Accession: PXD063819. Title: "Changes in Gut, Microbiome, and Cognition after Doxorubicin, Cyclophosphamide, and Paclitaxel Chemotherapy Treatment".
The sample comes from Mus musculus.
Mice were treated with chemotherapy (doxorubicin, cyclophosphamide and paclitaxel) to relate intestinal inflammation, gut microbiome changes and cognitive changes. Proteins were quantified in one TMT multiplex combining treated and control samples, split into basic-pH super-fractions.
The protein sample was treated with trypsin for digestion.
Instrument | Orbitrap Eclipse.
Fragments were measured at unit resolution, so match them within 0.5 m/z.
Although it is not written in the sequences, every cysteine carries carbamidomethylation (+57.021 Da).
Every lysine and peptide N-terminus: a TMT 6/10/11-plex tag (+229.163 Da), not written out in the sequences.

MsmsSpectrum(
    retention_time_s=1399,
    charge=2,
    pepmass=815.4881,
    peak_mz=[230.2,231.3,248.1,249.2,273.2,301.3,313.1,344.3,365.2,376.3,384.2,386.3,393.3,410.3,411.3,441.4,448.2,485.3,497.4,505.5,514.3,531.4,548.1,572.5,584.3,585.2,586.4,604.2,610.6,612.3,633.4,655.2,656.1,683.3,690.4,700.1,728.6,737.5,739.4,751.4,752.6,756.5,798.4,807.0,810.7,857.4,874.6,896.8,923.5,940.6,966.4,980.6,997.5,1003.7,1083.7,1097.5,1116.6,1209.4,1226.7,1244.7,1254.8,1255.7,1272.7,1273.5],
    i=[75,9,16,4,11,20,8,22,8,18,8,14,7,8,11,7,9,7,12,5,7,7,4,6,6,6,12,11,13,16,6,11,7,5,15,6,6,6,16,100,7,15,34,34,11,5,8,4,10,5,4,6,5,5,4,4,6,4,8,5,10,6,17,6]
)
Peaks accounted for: 376.3 [y(1)] | 386.3 [b(1)] | 393.3 [y(5)-18^2+] | 497.4 [b(2)-17] | 514.3 [b(2)] | 633.4 [y(3)] | 690.4 [y(4)] | 728.6 [a(4)] | 739.4 [b(4)-17] | 756.5 [b(4)] | 874.6 [y(6)] | 940.6 [b(6)] | 980.6 [b(7)-17] | 997.5 [b(7)] | 1003.7 [y(7)] | 1116.6 [y(8)] | 1226.7 [y(9)-18 or a(9)] | 1244.7 [y(9)] | 1254.8 [b(9)] | 1255.7 [b(9) iso1]
Candidate peptides:
1. RQLEALGQEK (secure, 99%)
Elemental formula: C65[13C]8H126N18[15N]2O21
Mass error: +0.1 ppm
Explained intensity: 24%
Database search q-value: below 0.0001
Protein: Keratin, type II cytoskeletal 8 (Krt8, P11679)
Taxon: Mus musculus
Order not fixed by the main ion series: A5-L6, Q8-E9